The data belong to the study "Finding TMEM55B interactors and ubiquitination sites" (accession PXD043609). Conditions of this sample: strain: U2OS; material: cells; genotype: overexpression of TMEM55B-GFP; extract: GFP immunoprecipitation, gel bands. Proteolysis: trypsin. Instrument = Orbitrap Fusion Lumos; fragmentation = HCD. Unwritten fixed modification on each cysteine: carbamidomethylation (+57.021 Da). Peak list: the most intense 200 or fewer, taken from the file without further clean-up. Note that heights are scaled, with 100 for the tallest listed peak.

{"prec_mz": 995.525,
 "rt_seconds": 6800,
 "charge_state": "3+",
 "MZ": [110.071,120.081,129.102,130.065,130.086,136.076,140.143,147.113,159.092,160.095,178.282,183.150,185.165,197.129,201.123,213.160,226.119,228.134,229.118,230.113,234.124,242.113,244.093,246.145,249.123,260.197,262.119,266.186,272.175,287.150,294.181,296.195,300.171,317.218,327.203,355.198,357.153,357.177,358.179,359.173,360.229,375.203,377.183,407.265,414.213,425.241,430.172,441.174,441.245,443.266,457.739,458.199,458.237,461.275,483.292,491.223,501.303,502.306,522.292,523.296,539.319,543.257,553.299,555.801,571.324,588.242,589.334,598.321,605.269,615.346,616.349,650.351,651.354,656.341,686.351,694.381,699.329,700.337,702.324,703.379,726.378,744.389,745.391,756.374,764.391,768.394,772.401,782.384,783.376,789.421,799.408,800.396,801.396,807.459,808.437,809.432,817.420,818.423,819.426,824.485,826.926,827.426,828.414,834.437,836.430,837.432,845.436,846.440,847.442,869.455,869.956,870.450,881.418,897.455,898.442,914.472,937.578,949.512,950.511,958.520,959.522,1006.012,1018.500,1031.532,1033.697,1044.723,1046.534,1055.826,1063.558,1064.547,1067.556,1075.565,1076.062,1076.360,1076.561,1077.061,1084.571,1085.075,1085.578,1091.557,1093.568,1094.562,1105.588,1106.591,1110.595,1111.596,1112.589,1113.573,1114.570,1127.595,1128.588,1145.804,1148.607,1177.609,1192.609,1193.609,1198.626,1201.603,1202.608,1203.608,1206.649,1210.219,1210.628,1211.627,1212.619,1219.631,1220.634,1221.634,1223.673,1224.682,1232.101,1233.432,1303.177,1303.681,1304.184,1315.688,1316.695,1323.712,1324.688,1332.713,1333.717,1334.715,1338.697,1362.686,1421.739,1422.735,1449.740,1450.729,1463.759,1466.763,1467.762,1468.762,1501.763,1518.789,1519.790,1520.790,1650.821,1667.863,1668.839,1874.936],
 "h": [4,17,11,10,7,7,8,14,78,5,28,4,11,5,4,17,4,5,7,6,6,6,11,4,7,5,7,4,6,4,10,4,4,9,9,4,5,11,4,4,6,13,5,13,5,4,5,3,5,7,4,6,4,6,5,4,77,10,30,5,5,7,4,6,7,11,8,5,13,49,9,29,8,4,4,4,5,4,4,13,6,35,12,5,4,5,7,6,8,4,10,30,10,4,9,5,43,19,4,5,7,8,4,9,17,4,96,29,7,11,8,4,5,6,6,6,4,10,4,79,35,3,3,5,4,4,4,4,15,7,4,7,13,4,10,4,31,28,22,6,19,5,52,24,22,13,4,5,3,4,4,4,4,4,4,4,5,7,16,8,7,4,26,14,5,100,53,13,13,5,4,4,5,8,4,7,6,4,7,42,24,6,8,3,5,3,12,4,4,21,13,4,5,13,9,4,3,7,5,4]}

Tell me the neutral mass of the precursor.
Subtract 1.00728 from the m/z and multiply the result by 3: 2983.553 Da.

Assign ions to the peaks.
147.113	y1 +K
260.197	y2 +I
317.218	y3 +G
501.303	y5 +PS
615.346	y6 +N
744.389	y7 +E
845.436	y8 +T
958.520	y9 +L
1105.588	y10 +F
553.299	y10^2
1219.631	y11 +N
1332.713	y12 +L
1518.789	y13 +W
1084.571	y19^2
1198.626	y21^2 +NN
213.160	b2 +LV
360.229	b3 +F
461.275	b4 +T
589.334	b5 +Q
703.379	b6 +N
817.420	b7 +N
914.472	b8 +P
1110.595	b10 +PV
1223.673	b11 +L
1338.697	b12 +D
1466.763	b13 +Q
129.102	y1-H2O
130.086	y1-NH3
483.292	y5-H2O
598.321	y6-NH3
726.378	y7-H2O
827.426	y8-H2O
828.414	y8-NH3
414.213	y8-H2O^2
1202.608	y11-NH3
1315.688	y12-NH3
1501.763	y13-NH3
1075.565	y19-H2O^2
1076.062	y19-NH3^2
443.266	b4-H2O
571.324	b5-H2O
686.351	b6-NH3
799.408	b7-H2O
800.396	b7-NH3
1093.568	b10-NH3
1206.649	b11-NH3
1449.740	b13-NH3
185.165	a2
789.421	a7
197.129	internal-PV
201.123	internal-LD-CO
228.134	internal-LN
229.118	internal-LD
230.113	internal-TQ
234.124	internal-NF-CO
242.113	internal-PSG
244.093	internal-DQ
249.123	internal-FT
262.119	internal-NF
272.175	internal-WL-CO
294.181	internal-PPV
300.171	internal-WL
355.198	internal-PSGI
357.153	internal-QNN
357.177	internal-LDQ
359.173	internal-FTQ-H2O
375.203	internal-LNF
377.183	internal-FTQ
407.265	internal-PPVL
425.241	internal-PVLD
430.172	internal-DQW
458.199	internal-TQNN
491.223	internal-FTQN
522.292	internal-PPVLD
543.257	internal-LDQW
650.351	internal-PPVLDQ
120.081	F immonium
159.092	W immonium
160.095	W immonium M+1
358.179	internal-LDQ M+1
502.306	y5 M+1
523.296	internal-PPVLD M+1
616.349	y6 M+1
651.354	internal-PPVLDQ M+1
745.391	y7 M+1
801.396	b7-NH3 M+1
818.423	b7 M+1
819.426	b7 M+2
846.440	y8 M+1
847.442	y8 M+2
959.522	y9 M+1
1076.561	y19-NH3^2 M+1
1077.061	y19-NH3^2 M+2
1085.075	y19^2 M+1
1085.578	y19^2 M+2
1094.562	b10-NH3 M+1
1106.591	y10 M+1
1111.596	b10 M+1
1203.608	y11-NH3 M+1
1220.634	y11 M+1
1221.634	y11 M+2
1224.682	b11 M+1
1316.695	y12-NH3 M+1
1333.717	y12 M+1
1334.715	y12 M+2
1467.762	b13 M+1
1468.762	b13 M+2
1519.790	y13 M+1
1520.790	y13 M+2

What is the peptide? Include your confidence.
LVFTQNNPPVLDQWLNFLTENPSGIK
Conf.: 99%

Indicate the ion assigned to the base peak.
Peak m/z 1219.631 -> y11: the last 11 residues (NFLTENPSGIK), charge 1+.